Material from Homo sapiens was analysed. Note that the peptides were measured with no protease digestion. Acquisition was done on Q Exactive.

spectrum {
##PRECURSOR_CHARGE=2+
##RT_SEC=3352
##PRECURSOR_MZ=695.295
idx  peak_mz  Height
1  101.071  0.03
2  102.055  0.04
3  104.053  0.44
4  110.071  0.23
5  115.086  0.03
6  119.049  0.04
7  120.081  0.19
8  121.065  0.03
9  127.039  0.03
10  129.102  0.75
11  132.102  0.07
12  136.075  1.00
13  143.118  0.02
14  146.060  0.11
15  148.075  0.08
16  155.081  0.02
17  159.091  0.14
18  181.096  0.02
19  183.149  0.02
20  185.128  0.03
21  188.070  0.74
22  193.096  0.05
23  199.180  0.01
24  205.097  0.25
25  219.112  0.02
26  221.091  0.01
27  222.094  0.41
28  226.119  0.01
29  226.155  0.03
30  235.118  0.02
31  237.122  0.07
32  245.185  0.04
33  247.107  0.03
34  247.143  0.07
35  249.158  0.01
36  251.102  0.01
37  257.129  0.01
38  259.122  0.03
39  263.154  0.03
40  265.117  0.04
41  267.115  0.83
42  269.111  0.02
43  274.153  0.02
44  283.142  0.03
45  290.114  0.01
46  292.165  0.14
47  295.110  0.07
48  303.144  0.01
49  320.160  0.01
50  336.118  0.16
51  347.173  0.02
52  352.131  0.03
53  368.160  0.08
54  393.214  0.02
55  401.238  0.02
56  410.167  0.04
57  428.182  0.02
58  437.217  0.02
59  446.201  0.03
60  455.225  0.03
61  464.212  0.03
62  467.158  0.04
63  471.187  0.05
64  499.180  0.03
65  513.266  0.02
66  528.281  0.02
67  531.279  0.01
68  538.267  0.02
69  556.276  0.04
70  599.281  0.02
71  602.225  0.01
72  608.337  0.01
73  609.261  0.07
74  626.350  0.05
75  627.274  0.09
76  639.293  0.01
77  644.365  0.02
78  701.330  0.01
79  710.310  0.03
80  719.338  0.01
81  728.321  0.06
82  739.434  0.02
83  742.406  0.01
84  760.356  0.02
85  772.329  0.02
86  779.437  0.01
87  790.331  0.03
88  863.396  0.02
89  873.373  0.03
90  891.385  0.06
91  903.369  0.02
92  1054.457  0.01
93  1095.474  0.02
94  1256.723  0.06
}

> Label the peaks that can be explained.
imm Y at 136.075, a2 at 267.115, imm M at 104.053, y1 at 205.097, YGD internal at 336.118, imm W at 159.091, y2 at 368.160, b2 at 295.110, YTY-H2O internal at 410.167, YKYT internal at 556.276, b4 at 467.158, b3 at 352.131, YGDY internal at 499.180, YKY internal at 455.225, GDYK internal at 464.212, y8 at 1095.474, b7-H2O at 903.369, YTY internal at 428.182, KYT internal at 393.214

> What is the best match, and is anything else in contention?
  MYGDYKYTYW, probability 0.99

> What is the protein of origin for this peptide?
Monocarboxylate transporter 1 (SLC16A1, P53985), residues 415 to 424.